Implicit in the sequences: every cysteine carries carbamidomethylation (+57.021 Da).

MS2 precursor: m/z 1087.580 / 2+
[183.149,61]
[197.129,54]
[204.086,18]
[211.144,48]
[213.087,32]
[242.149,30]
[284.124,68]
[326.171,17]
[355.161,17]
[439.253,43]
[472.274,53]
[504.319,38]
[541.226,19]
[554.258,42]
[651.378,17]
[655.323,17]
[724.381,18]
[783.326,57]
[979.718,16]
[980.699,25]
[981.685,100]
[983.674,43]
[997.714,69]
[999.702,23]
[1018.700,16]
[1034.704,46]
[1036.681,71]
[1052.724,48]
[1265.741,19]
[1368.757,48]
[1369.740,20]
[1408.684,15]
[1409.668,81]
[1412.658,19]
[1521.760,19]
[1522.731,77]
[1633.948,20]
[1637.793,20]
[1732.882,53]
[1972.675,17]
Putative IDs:
1. GEPDAAPLSAPAFSLVFPFLK: 90%
Cleavages seen: 5 of 20
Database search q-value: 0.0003
Protein match: GCN1 activator of EIF2AK4 (GCN1, A0AC11CB74)
Residues: 966-986
Order not fixed by the main ion series: G1-P3, D4-A6, P7-A10, P11-V16, P18-K21
Ion assignments: 284.124 = b3; 504.319 = y4; 1633.948 = y15; 541.226 = b6; 1265.741 = y11; 651.378 = y5

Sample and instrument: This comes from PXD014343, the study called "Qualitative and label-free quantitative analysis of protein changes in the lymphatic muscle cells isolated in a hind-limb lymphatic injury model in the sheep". Source species: Ovis aries. Protein digestion was performed with trypsin. Acquisition was done on Q Exactive.